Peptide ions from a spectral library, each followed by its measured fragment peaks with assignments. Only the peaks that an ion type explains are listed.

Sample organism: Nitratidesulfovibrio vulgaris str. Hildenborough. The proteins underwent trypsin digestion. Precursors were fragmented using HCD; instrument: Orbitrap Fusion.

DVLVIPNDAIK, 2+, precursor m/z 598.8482
147.114 <4> <y1>
185.166 <14> <internal VL-CO>
187.109 <52> <a2>
213.161 <16> <internal VL>
215.104 <50> <b2>
327.131 <3> <internal PND>
328.188 <48> <b3>
398.170 <19> <internal PNDA>
427.258 <16> <b4>
511.252 <20> <internal PNDAI>
639.352 <3> <y6-H2O>
657.360 <100> <y6>
770.445 <53> <y7>
869.512 <33> <y8>
982.599 <18> <y9>
Reliability: confident

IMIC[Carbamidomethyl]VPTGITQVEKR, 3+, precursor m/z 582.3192
175.119 <17> <y1>
217.138 <57> <a2>
245.133 <29> <b2>
303.215 <6> <y2>
373.192 <6> <internal IC[Carbamidomethyl]V>
405.164 <6> <internal MIC[Carbamidomethyl]>
564.825 <75> <y10 2+>
614.358 <14> <y11 2+>
659.387 <6> <y5>
694.377 <6> <y12 2+>
760.435 <18> <y6>
930.541 <4> <y8>
1031.590 <5> <y9>
1128.640 <100> <y10>
Reliability: confident